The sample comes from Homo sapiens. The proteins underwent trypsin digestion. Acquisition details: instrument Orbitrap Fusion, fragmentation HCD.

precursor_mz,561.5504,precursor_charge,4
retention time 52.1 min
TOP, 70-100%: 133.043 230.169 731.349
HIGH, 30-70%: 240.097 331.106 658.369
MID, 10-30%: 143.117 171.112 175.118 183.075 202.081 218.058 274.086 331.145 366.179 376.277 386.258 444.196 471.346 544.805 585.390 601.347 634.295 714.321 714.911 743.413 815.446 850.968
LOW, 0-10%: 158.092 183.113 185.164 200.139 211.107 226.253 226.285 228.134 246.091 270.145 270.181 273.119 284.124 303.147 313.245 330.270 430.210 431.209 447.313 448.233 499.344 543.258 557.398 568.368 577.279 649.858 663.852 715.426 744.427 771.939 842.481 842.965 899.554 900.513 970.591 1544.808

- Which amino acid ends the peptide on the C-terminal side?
  The residue is arginine (R).

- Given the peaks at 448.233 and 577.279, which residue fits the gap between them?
  Observed difference: 129.046. Matching residue: glutamate (E). Residue mass: 129.043.

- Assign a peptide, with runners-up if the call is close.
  {"[Acetyl]-AC[Carbamidomethyl]GLVASNLNLK[TMT6plex]PGEC[Carbamidomethyl]LR": "99%"}

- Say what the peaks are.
  133.04 immonium C(cam), 143.12 internal GL-CO, 158.09 y1-NH3, 171.11 internal GL, 175.12 y1, 200.14 internal NL-CO, 202.08 internal SN, 218.06 internal C[Carbamidomethyl]G, 228.13 internal NL, 230.17 whole tag, 246.09 a2, 270.18 internal GLV, 273.12 internal ASN, 274.09 b2, 284.12 internal PGE, 331.11 b3, 331.15 internal C[Carbamidomethyl]GL, 366.18 y6(2+), 430.21 internal C[Carbamidomethyl]GLV, 431.21 y3-NH3, 444.20 b4, 448.23 y3, 471.35 internal LK[TMT6plex], 543.26 b5, 544.81 y7(2+), 577.28 y4, 585.39 internal NLK[TMT6plex], 601.35 y8(2+), 634.30 y5, 649.86 y9-NH3(2+), 658.37 y9(2+), 714.32 y6-NH3, 714.91 y10(2+), 731.35 y6, 771.94 y11(2+), 815.45 y12(2+), 850.97 y13(2+), 900.51 y14(2+)

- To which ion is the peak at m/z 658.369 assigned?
  The m/z 658.369 peak is y9(2+), meaning the last 9 residues (NLKPGECLR), charge 2+.

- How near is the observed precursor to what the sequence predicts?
  Calculated m/z 561.5514 implies an error of -1.8 ppm.